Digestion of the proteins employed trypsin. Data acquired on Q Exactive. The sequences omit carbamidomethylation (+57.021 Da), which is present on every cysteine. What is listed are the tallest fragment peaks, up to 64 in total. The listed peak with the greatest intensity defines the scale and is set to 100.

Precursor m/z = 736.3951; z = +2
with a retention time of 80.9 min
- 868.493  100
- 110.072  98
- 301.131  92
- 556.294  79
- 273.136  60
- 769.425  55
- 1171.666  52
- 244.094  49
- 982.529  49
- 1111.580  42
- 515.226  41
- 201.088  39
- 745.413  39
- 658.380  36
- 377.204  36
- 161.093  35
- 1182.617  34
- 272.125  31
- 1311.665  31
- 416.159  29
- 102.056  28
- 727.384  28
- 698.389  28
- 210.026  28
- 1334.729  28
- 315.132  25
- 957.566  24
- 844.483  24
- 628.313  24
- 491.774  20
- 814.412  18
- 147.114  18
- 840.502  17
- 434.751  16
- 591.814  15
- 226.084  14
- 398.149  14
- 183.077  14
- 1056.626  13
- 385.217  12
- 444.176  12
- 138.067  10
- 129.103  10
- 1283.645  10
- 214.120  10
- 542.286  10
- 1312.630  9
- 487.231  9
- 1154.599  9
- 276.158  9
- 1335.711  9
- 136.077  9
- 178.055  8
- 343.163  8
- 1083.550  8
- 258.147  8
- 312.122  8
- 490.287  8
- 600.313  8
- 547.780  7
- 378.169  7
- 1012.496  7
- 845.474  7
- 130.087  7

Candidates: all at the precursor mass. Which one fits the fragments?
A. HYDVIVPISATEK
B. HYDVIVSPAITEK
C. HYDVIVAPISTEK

B
Matched b and y ions per candidate: 14 for A, 17 for B and 14 for C.

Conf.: confident, 99%
Annotation:
  102.056 imm. E
  110.072 imm. H
  129.103 y1-H2O
  130.087 y1-NH3
  136.077 imm. Y
  147.114 y1
  258.147 y2-H2O
  273.136 a2
  276.158 y2
  301.131 b2
  377.204 y3
  378.169 int YDV
  398.149 b3-H2O
  416.159 b3
  487.231 a4
  490.287 y4
  515.226 b4
  600.313 a5
  628.313 b5
  658.380 y6
  727.384 b6
  745.413 y7
  814.412 b7
  844.483 y8
  957.566 y9
  1056.626 y10
  1171.666 y11
  1334.729 y12
Likely also present: VRLEAEAVNEAEAA, 2+, precursor 736.37. Ions: y2 161.093, b6 698.389, b7 769.425, b8 868.493, b10 1111.580, b11 1182.617, b12 1311.665